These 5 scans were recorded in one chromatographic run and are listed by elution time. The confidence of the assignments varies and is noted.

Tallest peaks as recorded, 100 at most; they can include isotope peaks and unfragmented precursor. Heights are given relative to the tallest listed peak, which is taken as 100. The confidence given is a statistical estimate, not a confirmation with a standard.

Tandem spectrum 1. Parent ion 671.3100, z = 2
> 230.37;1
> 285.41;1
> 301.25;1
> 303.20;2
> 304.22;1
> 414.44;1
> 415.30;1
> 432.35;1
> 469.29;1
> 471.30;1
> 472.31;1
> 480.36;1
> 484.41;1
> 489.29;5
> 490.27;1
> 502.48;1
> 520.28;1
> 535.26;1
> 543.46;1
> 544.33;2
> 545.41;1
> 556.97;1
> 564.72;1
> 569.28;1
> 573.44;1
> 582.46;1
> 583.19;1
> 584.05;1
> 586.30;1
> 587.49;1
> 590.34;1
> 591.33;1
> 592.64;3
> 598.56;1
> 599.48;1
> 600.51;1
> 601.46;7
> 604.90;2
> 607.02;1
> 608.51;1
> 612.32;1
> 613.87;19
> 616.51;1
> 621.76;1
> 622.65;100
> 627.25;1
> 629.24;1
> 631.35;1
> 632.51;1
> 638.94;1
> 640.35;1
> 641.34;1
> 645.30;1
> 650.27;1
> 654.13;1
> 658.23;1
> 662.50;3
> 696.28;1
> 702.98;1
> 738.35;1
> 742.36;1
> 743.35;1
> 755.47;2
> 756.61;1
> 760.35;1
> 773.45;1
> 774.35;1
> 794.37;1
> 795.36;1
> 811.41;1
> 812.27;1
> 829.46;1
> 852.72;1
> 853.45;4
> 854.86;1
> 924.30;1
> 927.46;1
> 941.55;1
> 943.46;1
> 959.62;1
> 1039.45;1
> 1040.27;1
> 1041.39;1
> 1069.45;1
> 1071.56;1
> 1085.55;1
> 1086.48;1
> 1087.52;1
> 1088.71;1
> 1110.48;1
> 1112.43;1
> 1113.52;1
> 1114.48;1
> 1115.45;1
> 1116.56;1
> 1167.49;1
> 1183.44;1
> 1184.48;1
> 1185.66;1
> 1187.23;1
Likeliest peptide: (tmt)-ANS(ph)RDGEAGR
Est. probability: 60%
Neutral mass: 1340.605 Da
Fragment matches:
622.65	p-H3PO4 2+
489.29	y5
853.45	b5
662.50	p-H2O 2+
490.27	y5 isotope

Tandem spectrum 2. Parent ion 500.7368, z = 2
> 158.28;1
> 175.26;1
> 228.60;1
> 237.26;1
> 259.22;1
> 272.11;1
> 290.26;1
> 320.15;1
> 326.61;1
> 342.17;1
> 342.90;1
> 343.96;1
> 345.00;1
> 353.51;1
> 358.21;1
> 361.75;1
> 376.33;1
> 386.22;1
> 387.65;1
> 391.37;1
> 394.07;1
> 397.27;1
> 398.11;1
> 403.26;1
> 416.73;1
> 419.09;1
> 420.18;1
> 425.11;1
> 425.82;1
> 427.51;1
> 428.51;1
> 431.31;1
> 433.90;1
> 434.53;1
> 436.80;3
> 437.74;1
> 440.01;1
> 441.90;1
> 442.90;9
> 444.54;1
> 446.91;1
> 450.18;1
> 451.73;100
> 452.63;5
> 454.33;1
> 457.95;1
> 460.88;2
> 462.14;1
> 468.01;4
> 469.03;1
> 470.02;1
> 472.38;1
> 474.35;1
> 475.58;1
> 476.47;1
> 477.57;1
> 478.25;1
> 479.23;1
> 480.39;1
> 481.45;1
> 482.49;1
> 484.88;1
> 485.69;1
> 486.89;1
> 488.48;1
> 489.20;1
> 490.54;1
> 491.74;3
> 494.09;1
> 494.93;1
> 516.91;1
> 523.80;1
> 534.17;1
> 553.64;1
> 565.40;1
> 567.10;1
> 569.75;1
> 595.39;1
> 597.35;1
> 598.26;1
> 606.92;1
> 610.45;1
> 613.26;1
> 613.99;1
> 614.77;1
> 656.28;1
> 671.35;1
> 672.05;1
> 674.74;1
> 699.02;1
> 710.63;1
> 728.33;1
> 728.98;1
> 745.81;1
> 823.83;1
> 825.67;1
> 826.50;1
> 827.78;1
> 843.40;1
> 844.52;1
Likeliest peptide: (tmt)-GGS(ph)SLDR
Est. probability: 80%
Runners-up: (tmt)-GGSS(ph)LDR [20%]
These differ only in where the modification sits.
Neutral mass: 999.459 Da
Fragment matches, assuming the first:
451.73	p-H3PO4 2+
491.74	p-H2O 2+

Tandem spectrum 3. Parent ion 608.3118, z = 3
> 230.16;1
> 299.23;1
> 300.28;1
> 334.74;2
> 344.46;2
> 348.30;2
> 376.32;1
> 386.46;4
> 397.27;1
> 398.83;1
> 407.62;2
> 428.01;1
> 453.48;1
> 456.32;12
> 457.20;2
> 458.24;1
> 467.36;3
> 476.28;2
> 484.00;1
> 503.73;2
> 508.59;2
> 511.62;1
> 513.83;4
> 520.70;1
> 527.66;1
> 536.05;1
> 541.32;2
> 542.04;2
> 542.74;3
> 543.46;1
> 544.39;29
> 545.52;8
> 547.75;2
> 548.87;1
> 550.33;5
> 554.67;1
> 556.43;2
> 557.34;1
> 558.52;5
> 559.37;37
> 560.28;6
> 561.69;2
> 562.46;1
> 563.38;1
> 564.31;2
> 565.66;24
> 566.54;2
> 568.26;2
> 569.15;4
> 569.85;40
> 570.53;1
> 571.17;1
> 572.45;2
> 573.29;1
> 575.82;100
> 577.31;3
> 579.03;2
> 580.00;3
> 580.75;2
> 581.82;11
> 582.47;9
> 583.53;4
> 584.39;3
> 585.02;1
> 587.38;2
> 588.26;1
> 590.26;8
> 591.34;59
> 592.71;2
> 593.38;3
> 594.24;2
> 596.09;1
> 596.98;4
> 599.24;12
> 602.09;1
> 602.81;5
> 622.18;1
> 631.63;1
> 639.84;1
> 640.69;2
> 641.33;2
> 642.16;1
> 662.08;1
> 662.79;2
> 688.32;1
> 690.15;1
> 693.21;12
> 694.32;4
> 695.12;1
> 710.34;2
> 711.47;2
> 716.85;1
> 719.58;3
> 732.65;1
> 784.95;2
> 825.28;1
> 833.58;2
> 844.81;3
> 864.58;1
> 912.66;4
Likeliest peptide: (tmt)-RPGQQDNSS(ph)PAK(tmt)
Est. probability: 55%
Runners-up: (tmt)-RPGQQDNS(ph)SPAK(tmt) [45%]
These differ only in where the modification sits.
Neutral mass: 1821.914 Da
Fragment matches, assuming the first:
575.82	p-H3PO4 3+
591.34	b9-H3PO4 2+
544.39	y3
456.32	b6 2+
545.52	y3 isotope
386.46	b1
912.66	y6
719.58	y11 2+

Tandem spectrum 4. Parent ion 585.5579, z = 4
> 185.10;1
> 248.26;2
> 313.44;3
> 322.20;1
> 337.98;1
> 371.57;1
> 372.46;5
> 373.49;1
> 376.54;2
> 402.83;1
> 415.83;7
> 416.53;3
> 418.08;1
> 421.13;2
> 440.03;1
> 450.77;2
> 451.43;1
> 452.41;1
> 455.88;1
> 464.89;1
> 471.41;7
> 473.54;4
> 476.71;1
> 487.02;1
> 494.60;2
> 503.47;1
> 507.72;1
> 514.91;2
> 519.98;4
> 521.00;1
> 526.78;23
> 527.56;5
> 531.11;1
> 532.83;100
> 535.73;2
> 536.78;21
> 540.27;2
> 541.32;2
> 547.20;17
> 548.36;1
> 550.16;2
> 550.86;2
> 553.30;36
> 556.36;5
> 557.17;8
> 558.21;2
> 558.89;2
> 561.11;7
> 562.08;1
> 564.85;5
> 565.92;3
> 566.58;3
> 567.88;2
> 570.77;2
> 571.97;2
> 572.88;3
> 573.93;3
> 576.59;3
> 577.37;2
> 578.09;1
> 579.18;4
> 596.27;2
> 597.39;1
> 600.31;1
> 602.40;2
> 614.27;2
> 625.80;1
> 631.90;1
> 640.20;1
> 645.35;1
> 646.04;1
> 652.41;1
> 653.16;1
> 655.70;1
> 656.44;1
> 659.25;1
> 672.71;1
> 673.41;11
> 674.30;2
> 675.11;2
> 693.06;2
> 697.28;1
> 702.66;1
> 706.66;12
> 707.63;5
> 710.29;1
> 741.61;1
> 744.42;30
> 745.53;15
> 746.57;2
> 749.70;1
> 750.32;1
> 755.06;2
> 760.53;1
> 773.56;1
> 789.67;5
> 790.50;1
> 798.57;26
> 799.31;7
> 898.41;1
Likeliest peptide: (tmt)-AEDGAAPSPSSET(ph)PK(tmt)K(tmt)
Est. probability: 95%
Theoretical neutral mass: 2338.2026 Da; Precursor error: -0.0 ppm; Intensity explained: 47%; Neutral mass: 2338.202 Da
Fragment matches:
532.83	y10 3+
744.42	b6
798.57	y10 2+
526.78	y10-H2O 3+
745.53	b6 isotope
706.66	y8 2+ or b13-H3PO4 2+
673.41	b5
415.83	y3 2+
602.40	b4
674.30	b5 isotope

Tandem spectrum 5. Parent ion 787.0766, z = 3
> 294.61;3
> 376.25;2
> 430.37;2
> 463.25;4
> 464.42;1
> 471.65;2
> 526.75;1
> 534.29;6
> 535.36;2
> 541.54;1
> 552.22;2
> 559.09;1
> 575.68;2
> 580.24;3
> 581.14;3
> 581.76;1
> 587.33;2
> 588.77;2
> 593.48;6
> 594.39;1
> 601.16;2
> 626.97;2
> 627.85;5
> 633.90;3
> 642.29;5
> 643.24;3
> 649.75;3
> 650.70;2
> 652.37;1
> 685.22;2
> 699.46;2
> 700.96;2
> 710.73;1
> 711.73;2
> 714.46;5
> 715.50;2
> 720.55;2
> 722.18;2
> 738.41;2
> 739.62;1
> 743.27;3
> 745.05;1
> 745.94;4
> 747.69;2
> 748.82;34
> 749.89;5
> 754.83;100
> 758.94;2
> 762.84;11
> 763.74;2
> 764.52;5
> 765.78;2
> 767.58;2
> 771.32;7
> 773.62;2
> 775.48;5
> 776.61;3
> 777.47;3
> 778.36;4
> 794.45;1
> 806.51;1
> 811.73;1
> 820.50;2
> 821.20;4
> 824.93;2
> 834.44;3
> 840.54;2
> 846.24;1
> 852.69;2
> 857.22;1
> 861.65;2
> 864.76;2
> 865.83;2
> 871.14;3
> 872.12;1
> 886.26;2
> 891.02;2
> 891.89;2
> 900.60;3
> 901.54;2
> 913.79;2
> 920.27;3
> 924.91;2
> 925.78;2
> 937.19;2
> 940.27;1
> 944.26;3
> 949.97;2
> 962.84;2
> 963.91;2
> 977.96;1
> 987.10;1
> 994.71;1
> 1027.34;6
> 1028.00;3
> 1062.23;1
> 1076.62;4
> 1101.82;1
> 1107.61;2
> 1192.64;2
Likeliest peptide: (tmt)-K(tmt)PS(ph)SETDIENWASK(tmt)
Est. probability: 60%
Runners-up: (tmt)-K(tmt)PSS(ph)ETDIENWASK(tmt) [20%]; (tmt)-K(tmt)PSSET(ph)DIENWASK(tmt) [20%]
These differ only in where the modification sits.
Neutral mass: 2358.208 Da
Fragment matches, assuming the first:
771.32	b10-H3PO4 2+
593.48	b7-H3PO4 2+
714.46	b9-H3PO4 2+
642.29	b7 2+
463.25	y2
1076.62	y7
649.75	b8-H3PO4 2+
376.25	y1
464.42	y2 isotope

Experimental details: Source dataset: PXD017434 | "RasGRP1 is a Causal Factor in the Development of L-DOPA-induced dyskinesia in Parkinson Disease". Sample origin: Mus musculus. Conditions of this sample: material: striatum; treatment: L-DOPA; extract: phosphopeptide enrichment (Fe-NTA). Cleavage enzyme: trypsin. The fragmentation method was CID, and the measurements were made on Orbitrap Fusion. The fragment scans are low resolution (about ±0.5 m/z).